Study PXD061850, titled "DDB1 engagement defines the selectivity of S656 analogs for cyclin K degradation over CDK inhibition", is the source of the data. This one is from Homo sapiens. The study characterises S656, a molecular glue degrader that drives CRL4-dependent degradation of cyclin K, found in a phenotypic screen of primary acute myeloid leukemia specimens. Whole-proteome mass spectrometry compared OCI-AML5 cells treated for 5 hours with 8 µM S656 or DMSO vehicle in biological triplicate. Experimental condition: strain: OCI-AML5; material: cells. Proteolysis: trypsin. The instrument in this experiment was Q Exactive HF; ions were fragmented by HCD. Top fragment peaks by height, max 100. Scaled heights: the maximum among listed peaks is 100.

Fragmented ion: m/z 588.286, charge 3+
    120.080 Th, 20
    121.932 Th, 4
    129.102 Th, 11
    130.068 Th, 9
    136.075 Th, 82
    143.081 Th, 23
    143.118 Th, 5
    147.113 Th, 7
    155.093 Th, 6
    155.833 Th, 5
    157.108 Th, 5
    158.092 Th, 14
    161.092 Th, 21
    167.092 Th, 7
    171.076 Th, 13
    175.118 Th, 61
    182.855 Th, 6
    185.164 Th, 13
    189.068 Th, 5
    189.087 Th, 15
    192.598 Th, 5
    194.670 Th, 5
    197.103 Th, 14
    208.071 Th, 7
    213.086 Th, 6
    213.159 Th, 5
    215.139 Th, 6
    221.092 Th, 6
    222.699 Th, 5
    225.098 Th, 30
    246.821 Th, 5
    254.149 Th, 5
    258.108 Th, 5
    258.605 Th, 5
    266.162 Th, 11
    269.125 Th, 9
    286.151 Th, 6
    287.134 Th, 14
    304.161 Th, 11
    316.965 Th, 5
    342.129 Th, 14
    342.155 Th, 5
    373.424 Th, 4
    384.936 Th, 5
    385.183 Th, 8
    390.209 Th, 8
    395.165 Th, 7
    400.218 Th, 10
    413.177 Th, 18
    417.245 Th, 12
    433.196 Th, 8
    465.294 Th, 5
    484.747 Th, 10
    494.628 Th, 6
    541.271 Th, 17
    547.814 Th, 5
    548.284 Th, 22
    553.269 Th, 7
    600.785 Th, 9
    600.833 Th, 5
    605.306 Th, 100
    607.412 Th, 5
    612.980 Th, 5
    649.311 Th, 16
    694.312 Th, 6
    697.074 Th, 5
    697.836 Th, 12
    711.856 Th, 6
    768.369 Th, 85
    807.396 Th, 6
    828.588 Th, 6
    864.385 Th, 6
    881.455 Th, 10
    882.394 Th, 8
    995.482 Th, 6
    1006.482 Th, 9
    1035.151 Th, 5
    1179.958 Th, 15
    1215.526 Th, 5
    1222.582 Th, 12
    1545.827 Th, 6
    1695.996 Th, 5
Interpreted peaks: y1 (175.118), y2 (304.161), y3 (417.245), y4 (548.284), y5 (605.306), y6 (768.369), y7 (881.455), y10 (1222.582), b2 (189.087), b4 (413.177), b5 (541.271), b8 (882.394), b9 (995.482), y1-H2O (157.108), y1-NH3 (158.092), y2-H2O (286.151), y2-NH3 (287.134), y3-NH3 (400.218), b2-H2O (171.076), b3-H2O (258.108), b4-H2O (395.165), b8-H2O (864.385), a2 (161.092), a4 (385.183), int(GM) (189.068), int(SH-CO) (197.103), int(PD) (213.086), int(YG) (221.092), int(SH) (225.098), int(HK) (266.162), int(PDE) (342.129), imm. Y (136.075)
Interpretation: STSHKPDEIYGMIER (0.99)
Modifications: none; Elemental formula: C75H119N21O26S; Calculated monoisotopic mass: 1761.8356 Da; Share of listed intensity explained: 64%; Protein match: N(6)-adenosine-methyltransferase catalytic subunit METTL3 (METTL3, Q86U44); Taxon: Homo sapiens